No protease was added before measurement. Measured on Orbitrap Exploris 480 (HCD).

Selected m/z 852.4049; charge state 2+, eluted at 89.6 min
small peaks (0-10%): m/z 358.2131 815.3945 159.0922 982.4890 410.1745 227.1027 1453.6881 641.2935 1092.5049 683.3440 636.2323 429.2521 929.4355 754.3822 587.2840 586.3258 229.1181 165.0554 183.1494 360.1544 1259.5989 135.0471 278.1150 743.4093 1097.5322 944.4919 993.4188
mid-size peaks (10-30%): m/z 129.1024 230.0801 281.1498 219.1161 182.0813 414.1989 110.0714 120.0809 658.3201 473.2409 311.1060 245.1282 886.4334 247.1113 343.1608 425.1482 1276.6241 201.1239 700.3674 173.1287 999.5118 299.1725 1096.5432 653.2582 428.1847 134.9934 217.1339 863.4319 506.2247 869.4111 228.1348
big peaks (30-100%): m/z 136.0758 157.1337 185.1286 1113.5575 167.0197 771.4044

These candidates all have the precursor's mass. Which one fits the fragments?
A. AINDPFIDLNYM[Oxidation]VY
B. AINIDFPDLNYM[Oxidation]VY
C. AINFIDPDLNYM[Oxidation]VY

A fits best.

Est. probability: 99%
Fragment matches:
ion	m/z
Imm-Y	136.0758
a2	157.1337
b2	185.1286
b10	1113.5575
b7	771.4044
y2	281.1498
int M[Oxidation]V-CO	219.1161
y1	182.0813
b4	414.1989
Imm-F	120.0809
b6	658.3201
int DPFI	473.2409
int YM[Oxidation]	311.1060
int PF	245.1282
b8	886.4334
int M[Oxidation]V	247.1113
int IND	343.1608
int NYM[Oxidation]	425.1482
b11	1276.6241
int ID-CO	201.1239
int PFIDLN	700.3674
b9	999.5118
b3	299.1725
y3	428.1847
int PF-CO	217.1339
int DLNY	506.2247
b8-NH3	869.4111
int IN	228.1348
int PFI	358.2131
b9-NH3	982.4890
y3-H2O	410.1745
b6-NH3	641.2935
b7-NH3	754.3822
int PFIDL	586.3258
int ID	229.1181
int DPF	360.1544
b11-NH3	1259.5989
int NY	278.1150
a7	743.4093